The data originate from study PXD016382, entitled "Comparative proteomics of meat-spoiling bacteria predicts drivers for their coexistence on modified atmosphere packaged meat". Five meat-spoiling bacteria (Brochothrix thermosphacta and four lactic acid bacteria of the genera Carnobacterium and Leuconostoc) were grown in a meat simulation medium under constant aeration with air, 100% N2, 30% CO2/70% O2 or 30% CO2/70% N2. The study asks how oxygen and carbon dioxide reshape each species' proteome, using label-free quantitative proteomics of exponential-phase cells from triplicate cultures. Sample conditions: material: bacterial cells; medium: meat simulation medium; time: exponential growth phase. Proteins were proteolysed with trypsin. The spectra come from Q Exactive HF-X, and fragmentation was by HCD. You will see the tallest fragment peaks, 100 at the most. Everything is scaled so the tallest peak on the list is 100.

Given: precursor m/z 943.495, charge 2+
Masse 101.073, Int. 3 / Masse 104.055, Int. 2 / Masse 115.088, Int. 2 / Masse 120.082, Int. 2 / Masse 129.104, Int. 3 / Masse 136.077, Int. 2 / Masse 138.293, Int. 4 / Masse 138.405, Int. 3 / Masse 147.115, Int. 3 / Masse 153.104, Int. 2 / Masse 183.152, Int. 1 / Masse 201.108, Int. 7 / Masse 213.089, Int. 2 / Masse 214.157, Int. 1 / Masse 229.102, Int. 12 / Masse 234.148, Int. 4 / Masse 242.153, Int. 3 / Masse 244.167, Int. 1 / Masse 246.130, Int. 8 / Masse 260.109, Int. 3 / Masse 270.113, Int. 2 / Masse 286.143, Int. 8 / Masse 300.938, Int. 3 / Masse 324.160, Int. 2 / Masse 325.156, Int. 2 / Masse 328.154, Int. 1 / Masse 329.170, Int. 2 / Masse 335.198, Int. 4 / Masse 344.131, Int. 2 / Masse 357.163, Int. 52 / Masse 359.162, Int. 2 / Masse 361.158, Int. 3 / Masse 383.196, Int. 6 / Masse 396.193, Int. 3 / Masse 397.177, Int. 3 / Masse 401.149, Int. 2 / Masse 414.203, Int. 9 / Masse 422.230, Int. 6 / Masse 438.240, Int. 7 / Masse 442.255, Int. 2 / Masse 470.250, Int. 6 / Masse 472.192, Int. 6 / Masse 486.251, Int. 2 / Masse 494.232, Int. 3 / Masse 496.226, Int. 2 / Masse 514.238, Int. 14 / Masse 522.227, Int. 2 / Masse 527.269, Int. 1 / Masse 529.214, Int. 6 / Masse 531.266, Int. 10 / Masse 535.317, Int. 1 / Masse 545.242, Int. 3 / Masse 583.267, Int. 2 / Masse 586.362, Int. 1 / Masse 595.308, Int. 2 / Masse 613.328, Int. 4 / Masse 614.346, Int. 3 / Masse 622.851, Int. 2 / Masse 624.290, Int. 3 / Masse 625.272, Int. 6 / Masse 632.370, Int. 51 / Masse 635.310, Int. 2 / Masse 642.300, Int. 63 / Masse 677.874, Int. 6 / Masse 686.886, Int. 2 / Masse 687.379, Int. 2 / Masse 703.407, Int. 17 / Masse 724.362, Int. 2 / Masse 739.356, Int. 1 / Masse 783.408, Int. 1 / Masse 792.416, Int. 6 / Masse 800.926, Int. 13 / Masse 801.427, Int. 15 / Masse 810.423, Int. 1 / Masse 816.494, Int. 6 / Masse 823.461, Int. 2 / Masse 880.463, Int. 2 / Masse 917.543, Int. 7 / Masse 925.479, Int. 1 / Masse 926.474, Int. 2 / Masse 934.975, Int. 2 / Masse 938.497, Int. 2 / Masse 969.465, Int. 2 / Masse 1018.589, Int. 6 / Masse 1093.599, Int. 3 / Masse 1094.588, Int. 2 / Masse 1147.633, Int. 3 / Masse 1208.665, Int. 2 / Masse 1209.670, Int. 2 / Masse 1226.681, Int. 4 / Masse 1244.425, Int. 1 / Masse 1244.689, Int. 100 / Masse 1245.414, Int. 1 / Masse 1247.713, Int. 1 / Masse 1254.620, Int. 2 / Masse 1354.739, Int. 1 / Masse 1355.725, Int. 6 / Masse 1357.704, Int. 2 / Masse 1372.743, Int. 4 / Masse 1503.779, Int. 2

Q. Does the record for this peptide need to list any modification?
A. No, nothing to report.

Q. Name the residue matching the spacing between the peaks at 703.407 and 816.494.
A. The distance between the peaks is 113.087, which fits the residue mass of leucine or isoleucine (L/I), 113.084.

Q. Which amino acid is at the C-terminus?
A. Lysine, i.e. K.

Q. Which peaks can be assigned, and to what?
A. y1+ +K at 147.115 | y2+ +S at 234.148 | y3+ +T at 335.198 | y4+ +S at 422.230 | y5+ +L at 535.317 | y6+ +P at 632.370 | y7+ +A at 703.407 | y8+ +L at 816.494 | y9+ +T at 917.543 | y10+ +T at 1018.589 | y11+ +E at 1147.633 | y12+ +P at 1244.689 | y12++ at 622.851 | y13+ +Q at 1372.743 | y13++ at 686.886 | y14+ +M at 1503.779 | y15++ +P at 800.926 | b3+ +LGD at 286.143 | b4+ +P at 383.196 | b5+ +M at 514.238 | b6+ +Q at 642.300 | b7+ +P at 739.356 | b12+ at 1254.620 | y1-H2O+ at 129.104 | y12-H2O+ at 1226.681 | y13-H2O+ at 1354.739 | y13-NH3+ at 1355.725 | y13-H2O++ at 677.874 | y15-NH3++ at 792.416 | b2-H2O+ at 153.104 | b5-H2O+ at 496.226 | b6-H2O+ at 624.290 | b6-NH3+ at 625.272 | p-NH3++ at 934.975 | PM-CO internal at 201.108 | DP internal at 213.089 | PM internal at 229.102 | MQ internal at 260.109 | GDP internal at 270.113 | PET internal at 328.154 | DPM internal at 344.131 | PMQ internal at 357.163 | DPMQ internal at 472.192 | PETTLA internal at 613.328 | imm. Q at 101.073 | imm. M at 104.055 | y15++ iso1 at 801.427

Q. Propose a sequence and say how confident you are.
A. LGDPMQPETTLAPLSTSK (prob. 99%)